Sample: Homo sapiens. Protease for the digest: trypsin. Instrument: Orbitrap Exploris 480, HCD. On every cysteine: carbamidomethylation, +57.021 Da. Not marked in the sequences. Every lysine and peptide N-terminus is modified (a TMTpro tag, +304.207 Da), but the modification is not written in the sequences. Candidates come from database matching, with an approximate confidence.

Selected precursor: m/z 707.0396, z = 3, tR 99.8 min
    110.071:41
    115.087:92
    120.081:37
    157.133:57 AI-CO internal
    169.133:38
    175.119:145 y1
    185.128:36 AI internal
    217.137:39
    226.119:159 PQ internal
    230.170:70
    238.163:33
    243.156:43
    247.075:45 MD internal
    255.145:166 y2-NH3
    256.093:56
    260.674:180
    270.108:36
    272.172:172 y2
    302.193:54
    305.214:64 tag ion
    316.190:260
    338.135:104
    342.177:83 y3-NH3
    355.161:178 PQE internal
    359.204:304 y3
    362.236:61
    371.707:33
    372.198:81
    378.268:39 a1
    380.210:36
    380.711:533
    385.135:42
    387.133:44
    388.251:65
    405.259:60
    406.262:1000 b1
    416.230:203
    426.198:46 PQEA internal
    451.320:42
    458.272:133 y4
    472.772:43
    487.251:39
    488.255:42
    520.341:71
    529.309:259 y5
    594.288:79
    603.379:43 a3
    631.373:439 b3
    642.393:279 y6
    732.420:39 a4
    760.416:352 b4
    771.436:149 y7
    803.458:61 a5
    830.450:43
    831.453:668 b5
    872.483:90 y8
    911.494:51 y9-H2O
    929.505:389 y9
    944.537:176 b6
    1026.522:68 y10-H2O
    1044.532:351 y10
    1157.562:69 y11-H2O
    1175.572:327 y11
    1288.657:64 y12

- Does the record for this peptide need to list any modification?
  No, none to report.

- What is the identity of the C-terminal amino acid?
  That is arginine (R).

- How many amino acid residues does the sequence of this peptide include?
  Residues: 17.

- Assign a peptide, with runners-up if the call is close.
    TPQEAIMDGTEIAVSPR: 0.99

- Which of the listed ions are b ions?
  b1, b3, b4, b5 and b6.